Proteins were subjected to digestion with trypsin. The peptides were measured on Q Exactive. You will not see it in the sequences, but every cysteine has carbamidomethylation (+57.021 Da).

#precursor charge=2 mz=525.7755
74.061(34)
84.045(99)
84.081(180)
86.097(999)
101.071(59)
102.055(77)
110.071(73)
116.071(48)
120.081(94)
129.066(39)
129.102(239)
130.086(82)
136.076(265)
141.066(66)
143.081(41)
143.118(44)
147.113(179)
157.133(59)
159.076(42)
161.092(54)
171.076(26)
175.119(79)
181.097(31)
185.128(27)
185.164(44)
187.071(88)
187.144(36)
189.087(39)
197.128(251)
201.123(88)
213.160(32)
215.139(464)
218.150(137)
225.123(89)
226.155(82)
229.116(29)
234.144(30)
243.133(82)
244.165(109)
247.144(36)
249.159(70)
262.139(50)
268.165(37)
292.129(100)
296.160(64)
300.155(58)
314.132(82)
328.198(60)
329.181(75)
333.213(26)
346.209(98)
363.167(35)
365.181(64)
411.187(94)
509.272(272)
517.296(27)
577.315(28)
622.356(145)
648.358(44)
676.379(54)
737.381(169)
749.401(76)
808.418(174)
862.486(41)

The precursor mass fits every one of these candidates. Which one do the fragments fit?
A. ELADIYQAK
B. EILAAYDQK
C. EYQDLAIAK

Answer: A
b and y ions matched: 8 for A, 3 for B and 2 for C.

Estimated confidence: very high
Annotation: 84.045 -> Imm-E-18, 84.081 -> Imm-K-17, 86.097 -> Imm-L/I, 101.071 -> Imm-Q, 102.055 -> a1, 129.102 -> y1-18, 130.086 -> y1-17, 136.076 -> Imm-Y, 147.113 -> y1, 157.133 -> int(LA-28), 159.076 -> int(AD-28), 185.128 -> int(LA), 187.071 -> int(AD), 201.123 -> y2-17, 215.139 -> a2, 218.150 -> y2, 225.123 -> b2-18, 229.116 -> int(DI), 243.133 -> b2, 292.129 -> int(YQ), 296.160 -> b3-18, 300.155 -> int(LAD), 328.198 -> y3-18, 329.181 -> y3-17, 346.209 -> y3, 363.167 -> int(YQA), 411.187 -> b4-18, 509.272 -> y4, 622.356 -> y5, 737.381 -> y6, 808.418 -> y7
Apparently also in the isolation window: STLTDSLVSK, 2+, precursor 525.79. Ions: 189.087 -> b2, 234.144 -> y2, 333.213 -> y3, 648.358 -> y6, 749.401 -> y7, 862.486 -> y8